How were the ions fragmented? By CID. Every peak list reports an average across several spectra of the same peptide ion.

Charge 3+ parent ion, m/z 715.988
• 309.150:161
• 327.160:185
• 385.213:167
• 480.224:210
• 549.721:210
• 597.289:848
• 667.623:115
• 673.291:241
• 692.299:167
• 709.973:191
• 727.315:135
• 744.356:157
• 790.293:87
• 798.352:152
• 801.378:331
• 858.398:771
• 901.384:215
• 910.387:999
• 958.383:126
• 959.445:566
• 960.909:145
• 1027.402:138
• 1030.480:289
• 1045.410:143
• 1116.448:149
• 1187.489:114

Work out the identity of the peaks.
910.39 y18++ | 597.29 y5 | 858.40 y8 | 959.45 y9 | 801.38 y7 | 1030.48 y10 | 673.29 y20+++ | 901.38 y18-H2O++ | 480.22 y9++ | 709.97 precursor-H2O+++ | 327.16 b4 | 385.21 y3 | 692.30 y21+++ | 309.15 b4-H2O | 744.36 y6 | 798.35 b9 | 1116.45 b12 | 960.91 y19++ | 1045.41 b11 | 1027.40 b11-H2O | 727.32 b8 | 958.38 b10 | 1187.49 b13

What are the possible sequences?
- AGPTPSSEAC[Carbamidomethyl]SAATGGFPN[Deamidated]HTK [0.99]